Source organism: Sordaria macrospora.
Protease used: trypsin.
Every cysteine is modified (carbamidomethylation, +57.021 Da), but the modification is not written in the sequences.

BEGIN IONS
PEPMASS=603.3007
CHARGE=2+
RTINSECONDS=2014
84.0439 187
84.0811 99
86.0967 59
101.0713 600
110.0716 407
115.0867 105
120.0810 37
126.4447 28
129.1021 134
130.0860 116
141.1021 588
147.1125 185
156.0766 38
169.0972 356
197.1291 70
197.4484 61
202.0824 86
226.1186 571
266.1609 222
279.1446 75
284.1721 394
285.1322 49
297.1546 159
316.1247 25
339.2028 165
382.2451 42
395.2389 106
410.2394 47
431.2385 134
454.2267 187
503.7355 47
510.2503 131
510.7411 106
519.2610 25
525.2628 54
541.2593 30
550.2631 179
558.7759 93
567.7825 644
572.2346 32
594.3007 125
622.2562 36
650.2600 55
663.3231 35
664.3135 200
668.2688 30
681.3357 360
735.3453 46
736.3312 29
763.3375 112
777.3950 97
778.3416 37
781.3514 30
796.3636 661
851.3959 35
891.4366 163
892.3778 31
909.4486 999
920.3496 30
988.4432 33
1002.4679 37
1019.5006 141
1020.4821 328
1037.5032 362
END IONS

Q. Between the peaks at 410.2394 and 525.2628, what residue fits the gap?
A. Measured gap 115.0234 versus residue mass 115.0269: a match to aspartate (D).

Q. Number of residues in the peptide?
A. It has 10 residues.

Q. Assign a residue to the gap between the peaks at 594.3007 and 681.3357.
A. Observed difference: 87.0350. Matching residue: serine (S). Residue mass: 87.0320.

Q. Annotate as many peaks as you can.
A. [(147.1125, "y1 +K"), (284.1721, "y2 +H"), (431.2385, "y3 +F"), (594.3007, "y4 +Y"), (681.3357, "y5 +S"), (796.3636, "y6 +D"), (909.4486, "y7 +L"), (1037.5032, "y8 +Q"), (519.2610, "y8^2+"), (567.7825, "y9^2+ +P"), (169.0972, "b2 +AP"), (297.1546, "b3 +Q"), (410.2394, "b4 +L"), (525.2628, "b5 +D"), (129.1021, "y1-H2O"), (130.0860, "y1-NH3"), (266.1609, "y2-H2O"), (663.3231, "y5-H2O"), (664.3135, "y5-NH3"), (778.3416, "y6-H2O"), (891.4366, "y7-H2O"), (1019.5006, "y8-H2O"), (1020.4821, "y8-NH3"), (510.2503, "y8-H2O^2+"), (510.7411, "y8-NH3^2+"), (558.7759, "y9-H2O^2+"), (279.1446, "b3-H2O"), (141.1021, "a2"), (382.2451, "a4"), (226.1186, "int(PQ)"), (285.1322, "int(FH)"), (339.2028, "int(PQL)"), (454.2267, "int(PQLD)"), (541.2593, "int(PQLDS)"), (84.0439, "immonium Q-NH3"), (84.0811, "immonium K-NH3"), (86.0967, "immonium L/I"), (101.0713, "immonium Q"), (110.0716, "immonium H"), (120.0810, "immonium F")]

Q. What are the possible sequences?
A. {"APQLDSYFHK": "99%"}

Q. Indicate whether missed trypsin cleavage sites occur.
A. None were missed.

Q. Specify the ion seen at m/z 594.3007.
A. m/z 594.3007 is due to y4, that is, the last 4 residues (YFHK), charge 1+.

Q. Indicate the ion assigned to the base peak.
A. m/z 909.4486 is assigned as y7, that is, the last 7 residues (LDSYFHK), charge 1+.